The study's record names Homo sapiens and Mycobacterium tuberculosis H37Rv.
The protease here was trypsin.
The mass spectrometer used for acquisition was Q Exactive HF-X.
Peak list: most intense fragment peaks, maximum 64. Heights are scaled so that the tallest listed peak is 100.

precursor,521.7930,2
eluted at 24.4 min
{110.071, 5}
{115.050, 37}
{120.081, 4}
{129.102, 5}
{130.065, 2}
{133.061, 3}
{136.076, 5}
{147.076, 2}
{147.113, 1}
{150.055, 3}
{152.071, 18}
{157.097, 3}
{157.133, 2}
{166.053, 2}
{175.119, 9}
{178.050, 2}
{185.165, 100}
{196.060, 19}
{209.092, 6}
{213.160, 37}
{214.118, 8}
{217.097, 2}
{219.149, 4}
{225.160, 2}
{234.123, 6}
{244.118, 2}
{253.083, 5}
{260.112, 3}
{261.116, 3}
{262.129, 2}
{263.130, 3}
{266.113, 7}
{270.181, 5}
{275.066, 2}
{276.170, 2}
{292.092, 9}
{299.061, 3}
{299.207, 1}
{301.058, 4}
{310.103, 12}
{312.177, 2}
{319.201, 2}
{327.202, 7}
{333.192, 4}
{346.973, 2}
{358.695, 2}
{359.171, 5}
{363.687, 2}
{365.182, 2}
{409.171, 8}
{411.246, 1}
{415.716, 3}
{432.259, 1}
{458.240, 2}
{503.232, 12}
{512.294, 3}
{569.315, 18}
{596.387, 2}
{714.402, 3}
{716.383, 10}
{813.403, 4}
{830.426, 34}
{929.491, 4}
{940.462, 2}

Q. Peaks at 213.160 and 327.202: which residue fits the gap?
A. Gap of 114.042 observed, consistent with residue mass 114.043 for asparagine (N).

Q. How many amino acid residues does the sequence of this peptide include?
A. Residue count: 9.

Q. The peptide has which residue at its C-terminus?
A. Residue: arginine (R).

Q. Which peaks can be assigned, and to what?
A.
H immonium	110.071
F immonium	120.081
y1	175.119
a2	185.165
b2	213.160
internal VN	214.118
a3	299.207
y2	312.177
b3	327.202
y6++	358.695
y3	411.246
y7++	415.716
y4	512.294
y5	569.315
y6	716.383
y7-NH3	813.403
y7	830.426
y8	929.491

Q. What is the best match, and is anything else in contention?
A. LVNFGTVHR
How sure: almost certain, 99%

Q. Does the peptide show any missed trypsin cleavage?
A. None were missed.

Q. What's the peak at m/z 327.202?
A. m/z 327.202: b3, the first 3 residues (LVN), charge 1+.

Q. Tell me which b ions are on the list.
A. b2 and b3.

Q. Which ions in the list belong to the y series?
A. y1, y2, y3, y4, y5, y6, y7 and y8.